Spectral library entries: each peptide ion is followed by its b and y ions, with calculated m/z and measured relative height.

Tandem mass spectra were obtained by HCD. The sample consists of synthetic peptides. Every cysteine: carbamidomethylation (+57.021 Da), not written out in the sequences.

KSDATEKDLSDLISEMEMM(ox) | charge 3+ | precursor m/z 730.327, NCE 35
166.053, 999 "y1" | 216.134, 12 "b2"
297.094, 348 "y2" | 331.161, 21 "b3"
402.198, 17 "b4" | 426.136, 11 "y3"
438.209, 10 "b8^2" | 494.751, 13 "b9^2"
503.246, 18 "b5" | 538.267, 12 "b10^2"
557.177, 12 "y4" | 595.780, 58 "b11^2"
632.289, 25 "b6" | 652.322, 77 "b12^2"
708.864, 41 "b13^2" | 752.380, 16 "b14^2"
760.384, 23 "b7" | 773.251, 4 "y6"
816.902, 41 "b15^2" | 875.411, 13 "b8"
882.422, 15 "b16^2" | 946.943, 16 "b17^2"
988.495, 13 "b9" | 1075.527, 7 "b10"
1190.554, 14 "b11" | 1303.638, 8 "b12"

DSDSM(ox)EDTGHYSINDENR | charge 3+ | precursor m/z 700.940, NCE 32
203.066, 639 "b2" | 289.162, 382 "y2"
318.093, 248 "b3" | 418.204, 334 "y3"
574.260, 350 "y9^2" | 647.274, 647 "y5"
653.295, 443 "y11^2" | 710.808, 431 "y12^2"
760.358, 225 "y6" | 775.329, 616 "y13^2"
847.390, 929 "y7" | 848.847, 235 "y14^2"
892.363, 530 "y15^2" | 1010.454, 999 "y8"
1204.534, 252 "y10"

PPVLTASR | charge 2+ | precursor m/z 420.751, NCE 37
175.119, 158 "y1" | 195.113, 50 "b2"
262.151, 35 "y2" | 294.181, 34 "b3"
333.188, 76 "y3" | 372.224, 67 "y7^2"
407.265, 20 "b4" | 434.236, 376 "y4"
547.320, 999 "y5" | 646.388, 573 "y6"
743.441, 821 "y7"

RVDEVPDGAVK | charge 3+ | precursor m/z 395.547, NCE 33
147.113, 331 "y1" | 159.113, 25 "y3^2"
246.181, 79 "y2" | 256.177, 30 "b2"
293.663, 132 "y6^2" | 317.218, 39 "y3"
371.204, 519 "b3" | 374.240, 165 "y4"
489.267, 162 "y5" | 500.246, 999 "b4"
586.320, 374 "y6" | 599.315, 98 "b5"

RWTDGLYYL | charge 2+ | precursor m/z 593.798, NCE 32
132.102, 116 "y1" | 295.165, 335 "y2"
343.188, 8 "b2" | 559.262, 168 "b4"
616.284, 111 "b5" | 729.368, 581 "b6"
892.431, 999 "b7" | 1055.495, 140 "b8"

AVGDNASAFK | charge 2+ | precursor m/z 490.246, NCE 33
147.113, 176 "y1" | 171.113, 322 "b2"
228.134, 32 "b3" | 294.181, 113 "y2"
343.161, 15 "b4" | 365.218, 85 "y3"
452.250, 109 "y4" | 454.727, 21 "y9^2"
523.287, 61 "y5" | 637.330, 132 "y6"
752.357, 78 "y7" | 809.379, 999 "y8"
908.447, 36 "y9"

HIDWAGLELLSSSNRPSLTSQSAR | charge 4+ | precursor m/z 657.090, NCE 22
175.119, 7 "y1" | 274.643, 5 "y5^2"
325.167, 8 "y6^2" | 333.188, 8 "y3"
340.661, 11 "b6^2" | 397.203, 65 "b7^2"
461.247, 10 "y4" | 461.725, 178 "b8^2"
493.250, 9 "y14^3" | 518.267, 298 "b9^2"
530.945, 57 "y15^3" | 548.279, 34 "y5"
551.802, 10 "y10^2" | 568.639, 40 "y16^3"
574.809, 182 "b10^2" | 608.823, 80 "y11^2"
611.654, 19 "y17^3" | 618.325, 86 "b11^2"
621.983, 9 "b17^3" | 623.294, 23 "b5"
649.326, 30 "y6" | 652.339, 290 "y12^2"
680.315, 93 "b6" | 695.855, 332 "y13^2"
722.371, 19 "b20^3" | 739.371, 999 "y14^2"
762.378, 10 "b14^2" | 793.399, 112 "b7"
795.913, 387 "y15^2" | 840.429, 11 "b15^2"
849.442, 50 "y8" | 852.455, 113 "y16^2"
916.977, 35 "y17^2" | 922.442, 226 "b8"
946.495, 11 "y9" | 1035.526, 149 "b9"
1037.548, 18 "y20^2"

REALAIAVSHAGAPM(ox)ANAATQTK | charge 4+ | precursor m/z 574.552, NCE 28
147.113, 32 "y1" | 248.160, 32 "y2"
327.700, 11 "b6^2" | 363.219, 37 "b7^2"
367.196, 25 "y7^2" | 376.219, 17 "y3"
402.714, 13 "y8^2" | 412.753, 19 "b8^2"
416.567, 16 "b13^3" | 448.918, 48 "b14^3"
470.272, 16 "b4" | 477.267, 130 "y4"
497.929, 112 "b15^3" | 524.758, 62 "y10^2"
541.309, 98 "b5" | 548.304, 220 "y5"
560.317, 34 "b11^2" | 583.302, 130 "b18^3"
588.828, 105 "b12^2" | 619.341, 209 "y6"
624.346, 999 "b13^2" | 654.393, 52 "b6"
725.430, 30 "b7" | 733.384, 127 "y7"
736.352, 15 "y15^2" | 746.390, 202 "b15^2"
781.909, 77 "b16^2" | 804.421, 124 "y8"
821.404, 26 "y17^2" | 838.930, 22 "b17^2"
874.449, 22 "b18^2"

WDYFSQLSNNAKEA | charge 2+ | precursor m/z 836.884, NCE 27
302.114, 885 "b2" | 347.193, 274 "y3"
418.230, 239 "y4" | 465.177, 493 "b3"
532.273, 176 "y5" | 646.315, 167 "y6"
733.348, 738 "y7" | 846.432, 374 "y8"
974.490, 272 "y9" | 1061.522, 999 "y10"
1208.591, 446 "y11" | 1371.654, 306 "y12"
1486.681, 178 "y13"

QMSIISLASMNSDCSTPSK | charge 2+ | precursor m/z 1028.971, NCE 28
147.113, 44 "y1" | 260.106, 258 "b2"
331.198, 643 "y3" | 347.138, 273 "b3"
432.245, 159 "y4" | 460.222, 389 "b4"
573.307, 178 "b5" | 660.339, 74 "b6"
679.308, 191 "y6" | 794.335, 56 "y7"
844.460, 72 "b8" | 881.367, 187 "y8"
995.410, 410 "y9" | 1126.450, 348 "y10"
1213.482, 999 "y11" | 1284.520, 992 "y12"
1397.604, 251 "y13" | 1484.636, 743 "y14"
1597.720, 248 "y15"

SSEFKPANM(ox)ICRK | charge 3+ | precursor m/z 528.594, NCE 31
147.113, 86 "y1" | 175.071, 397 "b2"
288.668, 27 "y4^2" | 303.214, 38 "y2"
304.114, 121 "b3" | 362.186, 66 "y5^2"
419.207, 57 "y6^2" | 451.182, 35 "b4"
454.726, 32 "y7^2" | 463.245, 220 "y3"
503.252, 999 "y8^2" | 504.726, 43 "b9^2"
567.300, 435 "y9^2" | 576.329, 184 "y4"
640.834, 747 "y10^2" | 705.355, 691 "y11^2"
719.334, 31 "b12^2" | 723.364, 50 "y5"
747.367, 33 "b7" | 748.871, 242 "y12^2"
837.407, 39 "y6" | 861.410, 76 "b8"
908.444, 34 "y7" | 1005.497, 471 "y8"